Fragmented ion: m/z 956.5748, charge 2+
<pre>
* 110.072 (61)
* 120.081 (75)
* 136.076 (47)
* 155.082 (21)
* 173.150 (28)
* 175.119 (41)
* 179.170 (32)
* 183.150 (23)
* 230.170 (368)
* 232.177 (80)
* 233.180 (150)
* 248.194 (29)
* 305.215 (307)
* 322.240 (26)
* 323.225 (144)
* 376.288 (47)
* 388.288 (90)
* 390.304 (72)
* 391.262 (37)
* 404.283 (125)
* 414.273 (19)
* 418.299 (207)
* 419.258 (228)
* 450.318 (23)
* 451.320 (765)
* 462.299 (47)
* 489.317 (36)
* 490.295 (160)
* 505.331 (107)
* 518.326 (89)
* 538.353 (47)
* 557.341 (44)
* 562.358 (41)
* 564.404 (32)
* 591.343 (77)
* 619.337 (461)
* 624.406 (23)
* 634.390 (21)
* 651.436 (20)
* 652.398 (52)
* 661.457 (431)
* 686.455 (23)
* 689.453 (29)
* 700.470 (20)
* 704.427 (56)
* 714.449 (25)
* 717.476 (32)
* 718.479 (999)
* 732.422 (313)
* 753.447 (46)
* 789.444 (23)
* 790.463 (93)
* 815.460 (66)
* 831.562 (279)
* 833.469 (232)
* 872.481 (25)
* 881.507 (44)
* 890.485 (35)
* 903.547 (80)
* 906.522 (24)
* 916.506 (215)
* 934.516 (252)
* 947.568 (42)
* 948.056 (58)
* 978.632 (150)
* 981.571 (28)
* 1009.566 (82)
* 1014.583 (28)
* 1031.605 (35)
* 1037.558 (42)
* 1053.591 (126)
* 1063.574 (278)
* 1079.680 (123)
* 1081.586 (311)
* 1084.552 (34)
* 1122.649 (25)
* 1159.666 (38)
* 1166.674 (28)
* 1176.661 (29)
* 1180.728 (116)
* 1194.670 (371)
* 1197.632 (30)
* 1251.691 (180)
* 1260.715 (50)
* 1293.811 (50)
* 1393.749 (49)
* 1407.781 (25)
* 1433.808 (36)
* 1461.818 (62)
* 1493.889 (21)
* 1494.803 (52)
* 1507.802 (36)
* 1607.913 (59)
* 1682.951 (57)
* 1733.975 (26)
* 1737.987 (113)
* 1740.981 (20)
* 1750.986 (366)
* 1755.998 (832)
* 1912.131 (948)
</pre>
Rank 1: [TMTpro]-NAELTTFIGPLK[TMTpro]
Match confidence: 99%
Alternative assignments: none
Modified residues: a TMTpro tag on the N-terminus and a TMTpro tag on K12 | Mass error: +1.3 ppm | Intensity explained: 63% | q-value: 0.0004 | Protein match: Methyltransferase NSUN6 isoform X1 (NSUN6, A0A9F5N5Z4) | Position in protein: 23-34 | Taxon: Python bivittatus | Observed mass: 1911.135 Da
Fragment matches: imm(F) 120.08, internal-GP 155.08, whole tag 305.22, a1 391.26, b1 419.26, y1 451.32, a2 462.30, b2 490.30, y2 564.40, a3 591.34, b3 619.34, y3 661.46, y4-H2O 700.47, a4 704.43, y4 718.48, b4 732.42, b5-H2O 815.46, y5 831.56, b5 833.47, a6 906.52, b6-H2O 916.51, b6 934.52, precursor-H2O++ 947.57, precursor-NH3++ 948.06, y6 978.63, a7 1053.59, b7-H2O 1063.57, y7 1079.68, b7 1081.59, a8 1166.67, b8-H2O 1176.66, y8 1180.73, b8 1194.67, b9 1251.69, y9 1293.81, b11 1461.82, y11 1493.89, precursor 1912.13

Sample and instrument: Sample species: Python bivittatus. The sample: material: heart ventricle tissue; mixed: pooled feeding timepoints (TMT multiplex). Cleavage enzyme: trypsin. Source instrument: Q Exactive HF-X. The software merged each recognised isotope cluster into one peak at charge 1.